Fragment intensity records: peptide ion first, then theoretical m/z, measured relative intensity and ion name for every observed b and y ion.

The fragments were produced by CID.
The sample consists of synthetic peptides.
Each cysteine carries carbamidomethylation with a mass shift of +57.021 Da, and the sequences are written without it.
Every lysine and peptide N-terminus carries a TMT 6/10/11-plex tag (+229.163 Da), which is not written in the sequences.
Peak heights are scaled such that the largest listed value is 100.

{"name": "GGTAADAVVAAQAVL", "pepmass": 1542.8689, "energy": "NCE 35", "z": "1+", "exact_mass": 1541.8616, "mass_to_charge": [1411.77, 1312.71, 702.36, 971.54, 872.47, 1241.67, 1042.57, 1113.61, 773.40, 516.30, 587.34, 445.26], "h": [100, 86, 76, 68, 64, 62, 61, 49, 36, 6, 6, 1], "ann": ["b14", "b13", "b6", "b9", "b8", "b12", "b10", "b11", "b7", "b4", "b5", "b3"]}

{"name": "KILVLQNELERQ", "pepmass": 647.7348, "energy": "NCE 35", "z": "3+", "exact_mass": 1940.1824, "mass_to_charge": [456.84, 407.30, 698.95, 513.38, 577.41, 1029.53, 350.76, 788.39, 755.49, 820.01, 898.06, 916.45, 545.30, 294.22, 634.43, 1128.60, 912.66, 303.18, 337.68, 674.35, 700.51, 813.60, 1025.75, 432.22, 587.43, 515.27, 1241.68, 394.70, 564.80, 1354.77, 458.73, 1153.81], "h": [100, 88, 85, 66, 46, 46, 44, 42, 34, 29, 29, 27, 22, 20, 20, 20, 14, 12, 10, 10, 10, 8, 8, 7, 7, 5, 5, 3, 3, 3, 2, 2], "ann": ["b4 2+", "b3 2+", "b8 2+", "b5 2+", "b6 2+", "y8", "b2 2+", "y6", "b9 2+", "b10 2+", "b11 2+", "y7", "y4", "b1 2+", "b7 2+", "y9", "b4", "y2", "y5 2+", "y5", "b2", "b3", "b5", "y3", "b1", "y8 2+", "y10", "y6 2+", "y9 2+", "y11", "y7 2+", "b6"]}

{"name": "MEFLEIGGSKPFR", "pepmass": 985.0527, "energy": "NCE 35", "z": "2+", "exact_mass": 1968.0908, "mass_to_charge": [879.45, 1090.66, 1219.70, 490.25, 637.32, 750.41, 776.50, 1479.85, 920.55, 898.00, 977.57, 1332.78, 1608.89, 740.43, 992.53, 1049.55, 361.21, 419.24, 1794.99, 1550.87, 863.53, 804.95, 1106.58, 1193.61, 489.29, 545.83, 610.35, 666.90, 824.46], "h": [100, 69, 42, 41, 39, 39, 28, 28, 26, 25, 25, 25, 18, 16, 15, 13, 11, 10, 10, 9, 7, 6, 6, 5, 4, 4, 3, 3, 2], "ann": ["b5", "y8", "y9", "b2", "b3", "b4", "y4", "y11", "y6", "b12 2+", "y7", "y10", "y12", "y11 2+", "b6", "b7", "b1", "y3", "b12", "b10", "y5", "y12 2+", "b8", "b9", "y7 2+", "y8 2+", "y9 2+", "y10 2+", "b11 2+"]}

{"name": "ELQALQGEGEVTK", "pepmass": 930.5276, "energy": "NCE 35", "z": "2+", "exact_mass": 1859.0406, "mass_to_charge": [912.54, 948.52, 671.39, 784.48, 762.46, 600.36, 1189.66, 1076.58, 1098.60, 1260.70, 576.39, 472.30, 477.32, 359.21, 1284.66, 376.28, 1383.73, 1388.76, 891.50, 1501.84, 969.56, 1484.78, 1155.62, 705.43], "h": [100, 93, 86, 72, 70, 63, 46, 41, 41, 36, 33, 32, 32, 28, 26, 25, 19, 19, 18, 17, 13, 12, 6, 5], "ann": ["b6", "y7", "b4", "b5", "y5", "b3", "y9", "y8", "b8", "y10", "y3", "b2", "y2", "b1", "b10", "y1", "b11", "y11", "y6", "y12", "b7", "b12", "b9", "y4"]}